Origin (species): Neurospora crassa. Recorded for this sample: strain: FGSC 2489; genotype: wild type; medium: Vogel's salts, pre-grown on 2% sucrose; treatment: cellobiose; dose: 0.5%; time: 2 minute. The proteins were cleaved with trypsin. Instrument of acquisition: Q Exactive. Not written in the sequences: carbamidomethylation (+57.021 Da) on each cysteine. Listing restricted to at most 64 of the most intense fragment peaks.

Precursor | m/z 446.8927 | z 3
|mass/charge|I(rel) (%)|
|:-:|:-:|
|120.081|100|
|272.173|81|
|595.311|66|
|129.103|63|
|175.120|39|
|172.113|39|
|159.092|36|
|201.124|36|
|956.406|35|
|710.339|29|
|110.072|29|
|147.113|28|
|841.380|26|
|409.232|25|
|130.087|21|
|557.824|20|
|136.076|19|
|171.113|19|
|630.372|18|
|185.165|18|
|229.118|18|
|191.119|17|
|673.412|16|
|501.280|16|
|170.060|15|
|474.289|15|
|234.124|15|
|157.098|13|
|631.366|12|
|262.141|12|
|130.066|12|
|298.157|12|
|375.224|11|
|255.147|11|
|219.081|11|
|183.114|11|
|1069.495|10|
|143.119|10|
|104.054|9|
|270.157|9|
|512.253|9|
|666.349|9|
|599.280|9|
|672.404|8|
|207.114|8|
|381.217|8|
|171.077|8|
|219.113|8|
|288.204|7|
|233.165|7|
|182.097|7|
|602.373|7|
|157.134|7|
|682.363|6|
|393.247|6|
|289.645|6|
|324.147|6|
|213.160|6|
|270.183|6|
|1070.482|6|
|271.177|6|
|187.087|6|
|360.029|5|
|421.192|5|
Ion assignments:
ion	m/z
y_1	175.12
y_2	272.17
y_3	409.23
y_4	595.31
y_4 2+	298.16
y_5	710.34
y_6	841.38
y_6 2+	421.19
y_7	956.41
y_8	1069.50
b_2	171.11
b_3	270.18
y_2-NH3	255.15
y_4-NH3 2+	289.65
a_2	143.12
immonium M	104.05
immonium H	110.07
immonium W	159.09
Leading candidate: LGVLDMDWHPR, probability 0.99
Modifications: none; Molecular formula: C60H91N17O16S; Theoretical neutral mass: 1337.6550 Da; Matched intensity: 39%; Organism: Neurospora crassa; Measured neutral mass: 1337.656 Da; Order not fixed by the main ion series: L1-G2